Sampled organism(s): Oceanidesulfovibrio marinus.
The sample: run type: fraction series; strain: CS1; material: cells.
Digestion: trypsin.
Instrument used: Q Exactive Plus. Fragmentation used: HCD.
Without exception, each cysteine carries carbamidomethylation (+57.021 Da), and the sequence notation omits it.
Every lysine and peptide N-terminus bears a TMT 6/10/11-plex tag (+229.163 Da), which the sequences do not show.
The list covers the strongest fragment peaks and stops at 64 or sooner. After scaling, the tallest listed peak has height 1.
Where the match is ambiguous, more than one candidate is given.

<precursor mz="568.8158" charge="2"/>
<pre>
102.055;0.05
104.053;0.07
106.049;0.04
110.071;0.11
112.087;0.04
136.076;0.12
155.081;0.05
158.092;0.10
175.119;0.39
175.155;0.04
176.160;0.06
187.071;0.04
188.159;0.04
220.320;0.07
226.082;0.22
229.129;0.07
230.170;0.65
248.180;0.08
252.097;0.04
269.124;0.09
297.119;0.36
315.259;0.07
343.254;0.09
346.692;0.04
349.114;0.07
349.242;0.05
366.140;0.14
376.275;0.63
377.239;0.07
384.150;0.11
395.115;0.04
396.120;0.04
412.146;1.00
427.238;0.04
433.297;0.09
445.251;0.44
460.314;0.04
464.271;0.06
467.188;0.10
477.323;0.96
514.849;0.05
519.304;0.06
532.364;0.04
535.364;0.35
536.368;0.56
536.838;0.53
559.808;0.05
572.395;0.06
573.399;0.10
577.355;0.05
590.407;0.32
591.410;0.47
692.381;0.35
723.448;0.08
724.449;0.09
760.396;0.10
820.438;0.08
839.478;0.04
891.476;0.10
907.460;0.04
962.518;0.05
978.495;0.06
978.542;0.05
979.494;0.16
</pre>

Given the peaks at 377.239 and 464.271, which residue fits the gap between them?
The interval measures 87.032 and matches serine (S), residue mass 87.032.

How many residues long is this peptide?
Length: 8 residues.

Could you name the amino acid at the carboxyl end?
Arginine [R].

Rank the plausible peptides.
FSLDQAAR
Assignment confidence: very high

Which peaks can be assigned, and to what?
immonium R-NH3 (112.087); y1-NH3 (158.092); y1 (175.119); y2-NH3 (229.129); tag ion (230.170); a1 (349.242); b1 (377.239); y4-H2O (427.238); y4 (445.251); b2 (464.271); p-H2O^2+ (559.808); b3 (577.355); b4 (692.381); y7 (760.396); b5 (820.438); b6 (891.476); b7 (962.518)

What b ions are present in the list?
b1, b2, b3, b4, b5, b6 and b7.

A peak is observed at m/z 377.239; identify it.
m/z: 377.239 | Ion: b1 | Description: the first residue (F), charge 1+

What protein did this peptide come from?
Universal stress protein (DQK91_17600, A0A6P1ZC84), residues 65 to 72.

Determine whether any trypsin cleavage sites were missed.
No, none.